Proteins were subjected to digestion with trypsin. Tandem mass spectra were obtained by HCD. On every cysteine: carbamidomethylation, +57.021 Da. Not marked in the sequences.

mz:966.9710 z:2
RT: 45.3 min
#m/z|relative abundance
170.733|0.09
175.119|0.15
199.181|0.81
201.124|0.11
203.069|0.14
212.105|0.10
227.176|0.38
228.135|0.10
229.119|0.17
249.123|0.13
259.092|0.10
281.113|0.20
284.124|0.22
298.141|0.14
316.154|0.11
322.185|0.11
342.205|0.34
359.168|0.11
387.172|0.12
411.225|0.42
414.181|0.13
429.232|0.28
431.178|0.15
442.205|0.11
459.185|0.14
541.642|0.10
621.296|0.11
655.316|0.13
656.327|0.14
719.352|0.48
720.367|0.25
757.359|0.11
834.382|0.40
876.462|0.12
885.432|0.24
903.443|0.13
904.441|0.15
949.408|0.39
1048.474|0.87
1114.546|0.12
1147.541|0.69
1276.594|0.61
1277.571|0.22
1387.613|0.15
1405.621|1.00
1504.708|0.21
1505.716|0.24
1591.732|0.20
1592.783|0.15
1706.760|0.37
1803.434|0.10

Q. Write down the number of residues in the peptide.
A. 16 residues in total.

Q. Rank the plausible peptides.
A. LIDSVEEVVDDFYSFR (99%)

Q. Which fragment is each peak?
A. 1405.621 is y11+, 1048.474 is y8+, 199.181 is a2+, 1147.541 is y9+, 1276.594 is y10+, 719.352 is y5+, 411.225 is b4-H2O+, 834.382 is y6+, 949.408 is y7+, 227.176 is b2+, 1706.760 is y14+, 342.205 is b3+, 429.232 is b4+, 1505.716 is y12+ iso1, 1504.708 is y12+, 1591.732 is y13+, 229.119 is internal ID, 175.119 is y1+, 1387.613 is y11-H2O+, 431.178 is internal DSVE, 201.124 is internal ID-CO, 322.185 is y2+, 259.092 is internal EE

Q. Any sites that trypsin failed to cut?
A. None were missed.

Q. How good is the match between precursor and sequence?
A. Calculation gives m/z 966.9649, hence an error of +6.3 ppm.

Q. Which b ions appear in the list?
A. b2, b3 and b4.